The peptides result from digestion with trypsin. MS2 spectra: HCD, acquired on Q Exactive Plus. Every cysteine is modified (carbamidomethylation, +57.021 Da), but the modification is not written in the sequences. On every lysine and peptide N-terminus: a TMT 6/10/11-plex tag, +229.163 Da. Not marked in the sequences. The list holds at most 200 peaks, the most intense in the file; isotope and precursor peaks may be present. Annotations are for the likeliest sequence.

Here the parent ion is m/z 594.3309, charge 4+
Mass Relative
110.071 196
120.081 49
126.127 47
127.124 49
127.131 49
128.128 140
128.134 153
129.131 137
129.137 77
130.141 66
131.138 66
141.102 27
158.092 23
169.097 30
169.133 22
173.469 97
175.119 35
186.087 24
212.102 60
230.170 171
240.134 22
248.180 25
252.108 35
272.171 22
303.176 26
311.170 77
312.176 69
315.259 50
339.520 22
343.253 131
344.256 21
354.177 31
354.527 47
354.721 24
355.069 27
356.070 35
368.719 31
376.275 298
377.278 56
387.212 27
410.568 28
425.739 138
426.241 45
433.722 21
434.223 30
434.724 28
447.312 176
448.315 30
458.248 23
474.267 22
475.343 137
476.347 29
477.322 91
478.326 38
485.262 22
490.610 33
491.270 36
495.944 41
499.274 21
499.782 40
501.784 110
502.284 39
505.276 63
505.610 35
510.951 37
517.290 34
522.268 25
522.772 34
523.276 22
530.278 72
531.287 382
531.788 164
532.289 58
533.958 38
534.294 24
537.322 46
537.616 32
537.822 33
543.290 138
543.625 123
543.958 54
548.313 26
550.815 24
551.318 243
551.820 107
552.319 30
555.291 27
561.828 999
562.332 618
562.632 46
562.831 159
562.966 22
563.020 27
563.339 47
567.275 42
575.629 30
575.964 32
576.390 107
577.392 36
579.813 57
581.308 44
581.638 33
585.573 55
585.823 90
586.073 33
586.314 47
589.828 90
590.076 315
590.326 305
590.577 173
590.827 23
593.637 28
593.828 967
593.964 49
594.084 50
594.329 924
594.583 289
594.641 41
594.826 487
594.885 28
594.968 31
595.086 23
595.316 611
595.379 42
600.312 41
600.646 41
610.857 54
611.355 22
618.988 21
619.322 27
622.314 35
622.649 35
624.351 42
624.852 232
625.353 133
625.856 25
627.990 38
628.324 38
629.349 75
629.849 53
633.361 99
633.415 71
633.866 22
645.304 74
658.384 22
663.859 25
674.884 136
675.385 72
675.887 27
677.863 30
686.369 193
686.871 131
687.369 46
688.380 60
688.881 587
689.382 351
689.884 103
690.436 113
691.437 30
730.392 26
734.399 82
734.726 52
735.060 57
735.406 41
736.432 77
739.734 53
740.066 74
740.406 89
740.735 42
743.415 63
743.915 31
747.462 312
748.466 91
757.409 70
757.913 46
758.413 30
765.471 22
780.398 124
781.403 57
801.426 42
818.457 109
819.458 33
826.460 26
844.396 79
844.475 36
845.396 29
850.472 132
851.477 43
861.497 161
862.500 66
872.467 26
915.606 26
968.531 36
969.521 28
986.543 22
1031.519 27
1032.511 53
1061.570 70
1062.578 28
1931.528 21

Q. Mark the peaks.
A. 376.275 y1 +K, 475.343 y2 +V, 576.390 y3 +T, 633.415 y4 +G, 690.436 y5 +G, 747.462 y6 +G, 861.497 y7 +N, 499.782 y8++ +H, 530.278 b3 +NAD, 645.304 b4 +D, 501.784 b5++ +K, 551.318 b6++ +V, 624.852 b7++ +F, 688.881 b8++ +Q, 757.409 b9++ +H, 505.276 b9+++, 543.290 b10+++ +N, 581.308 b12+++ +GG, 600.312 b13+++ +G, 844.475 y7-NH3, 491.270 y8-NH3++, 589.828 precursor-H2O++++, 590.076 precursor-NH3++++, 594.329 precursor++++, 110.071 imm. H, 120.081 imm. F, 230.170 tag ion, 126.127 reporter, 127.124 reporter, 127.131 reporter, 128.128 reporter, 128.134 reporter, 129.131 reporter, 129.137 reporter, 130.141 reporter, 131.138 reporter, 377.278 y1 iso1, 476.347 y2 iso1, 502.284 b5++ iso1, 505.610 b9+++ iso1, 543.625 b10+++ iso1, 543.958 b10+++ iso2, 551.820 b6++ iso1, 552.319 b6++ iso2, 577.392 y3 iso1, 581.638 b12+++ iso1, 590.326 precursor-NH3++++ iso1, 590.577 precursor-NH3++++ iso2, 590.827 precursor-NH3++++ iso3, 594.583 precursor++++ iso1, 600.646 b13+++ iso1, 625.353 b7++ iso1, 625.856 b7++ iso2, 689.382 b8++ iso1, 689.884 b8++ iso2, 691.437 y5 iso1, 748.466 y6 iso1, 757.913 b9++ iso1, 758.413 b9++ iso2, 862.500 y7 iso1

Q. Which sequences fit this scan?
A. NADDKVFQHNGGGTVK
Chance of being right: 0.99